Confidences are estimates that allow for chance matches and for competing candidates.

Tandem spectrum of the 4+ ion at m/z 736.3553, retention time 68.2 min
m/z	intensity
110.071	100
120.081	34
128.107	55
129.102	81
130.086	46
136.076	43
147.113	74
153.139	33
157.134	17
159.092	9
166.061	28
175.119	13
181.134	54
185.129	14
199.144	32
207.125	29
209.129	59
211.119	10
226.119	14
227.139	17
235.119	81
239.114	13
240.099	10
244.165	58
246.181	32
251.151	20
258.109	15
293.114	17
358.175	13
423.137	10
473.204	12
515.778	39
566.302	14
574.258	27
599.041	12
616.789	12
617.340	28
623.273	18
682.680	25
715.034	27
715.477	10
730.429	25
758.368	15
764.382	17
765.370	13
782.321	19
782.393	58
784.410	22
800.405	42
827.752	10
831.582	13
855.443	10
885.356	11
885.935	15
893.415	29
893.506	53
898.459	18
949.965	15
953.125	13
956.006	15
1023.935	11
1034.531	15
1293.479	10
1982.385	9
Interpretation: [Acetyl]-LATDKNDPHLC[Carbamidomethyl]DFIETHYLNEQVK
Estimated confidence: 0.60
Close rivals: none
Precursor neutral mass: 2941.392 Da
Identified fragments: imm. H 110.07; imm. F 120.08; a1 128.11; y1-18 129.10; y1-17 130.09; imm. Y 136.08; y1 147.11; a2 199.14; b2-18 209.13; b2 227.14; y2 246.18; internal DKN 358.18

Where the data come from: The sample originates from Homo sapiens. Protease used: trypsin. How were the ions fragmented? By HCD.